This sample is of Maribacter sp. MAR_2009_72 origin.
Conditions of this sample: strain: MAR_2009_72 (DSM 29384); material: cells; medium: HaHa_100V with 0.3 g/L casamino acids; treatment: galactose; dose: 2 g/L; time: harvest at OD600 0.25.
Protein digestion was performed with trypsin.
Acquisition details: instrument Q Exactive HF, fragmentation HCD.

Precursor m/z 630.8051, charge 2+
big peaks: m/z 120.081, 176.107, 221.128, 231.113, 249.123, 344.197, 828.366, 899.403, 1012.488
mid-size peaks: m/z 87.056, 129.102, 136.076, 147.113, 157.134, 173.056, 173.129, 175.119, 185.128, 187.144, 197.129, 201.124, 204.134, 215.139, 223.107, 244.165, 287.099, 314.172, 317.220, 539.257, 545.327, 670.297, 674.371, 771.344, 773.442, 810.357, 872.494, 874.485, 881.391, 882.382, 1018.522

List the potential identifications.
  FTIAGTMNYSR (99%)

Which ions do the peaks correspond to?
175.119 = y1, 539.257 = y4, 670.297 = y5, 771.344 = y6, 828.366 = y7, 899.403 = y8, 1012.488 = y9, 249.123 = b2, 810.357 = y7-H2O, 881.391 = y8-H2O, 882.382 = y8-NH3, 231.113 = b2-H2O, 344.197 = b3-H2O, 221.128 = a2, 157.134 = internal IA-CO, 185.128 = internal IA, 187.144 = internal TI-CO, 197.129 = internal TI-H2O, 215.139 = internal TI, 87.056 = Imm-N, 120.081 = Imm-F, 136.076 = Imm-Y

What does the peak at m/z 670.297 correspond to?
The ion y5 gives the peak at m/z 670.297; it corresponds to the last 5 residues (MNYSR), charge 1+.

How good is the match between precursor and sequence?
The theoretical m/z is 630.8057, which gives an error of -1.0 ppm.